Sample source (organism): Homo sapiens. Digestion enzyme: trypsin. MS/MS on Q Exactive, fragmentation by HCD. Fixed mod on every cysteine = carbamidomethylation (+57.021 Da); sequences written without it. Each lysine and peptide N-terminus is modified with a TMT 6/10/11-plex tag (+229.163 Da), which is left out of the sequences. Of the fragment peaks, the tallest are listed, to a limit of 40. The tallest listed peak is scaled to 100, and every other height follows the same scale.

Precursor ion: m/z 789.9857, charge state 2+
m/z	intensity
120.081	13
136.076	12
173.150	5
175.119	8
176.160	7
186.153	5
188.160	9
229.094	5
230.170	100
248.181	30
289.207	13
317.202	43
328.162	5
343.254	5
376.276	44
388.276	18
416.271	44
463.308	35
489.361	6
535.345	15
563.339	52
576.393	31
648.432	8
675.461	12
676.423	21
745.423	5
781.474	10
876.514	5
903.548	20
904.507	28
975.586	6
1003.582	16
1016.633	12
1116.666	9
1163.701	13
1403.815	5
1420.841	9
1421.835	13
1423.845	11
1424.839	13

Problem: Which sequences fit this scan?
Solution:
* SVFINNVLSK | 0.99

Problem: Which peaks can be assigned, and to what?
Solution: 120.081 -> immonium F, 229.094 -> int. NN, 230.170 -> tag ion, 289.207 -> a1, 317.202 -> b1, 328.162 -> int. NNV, 376.276 -> y1, 388.276 -> a2, 416.271 -> b2, 463.308 -> y2, 535.345 -> a3, 563.339 -> b3, 576.393 -> y3, 648.432 -> a4, 675.461 -> y4, 676.423 -> b4, 781.474 -> parent-NH3 2+, 876.514 -> a6, 903.548 -> y6, 904.507 -> b6, 975.586 -> a7, 1003.582 -> b7, 1016.633 -> y7, 1116.666 -> b8, 1163.701 -> y8

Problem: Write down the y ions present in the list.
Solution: y1, y2, y3, y4, y6, y7 and y8.

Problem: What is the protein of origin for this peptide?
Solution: Protein ELYS (AHCTF1, Q8WYP5), residues 1052 to 1061.

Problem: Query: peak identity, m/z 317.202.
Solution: At m/z 317.202: b1, corresponding to the first residue (S), charge 1+.

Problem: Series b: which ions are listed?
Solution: b1, b2, b3, b4, b6, b7 and b8.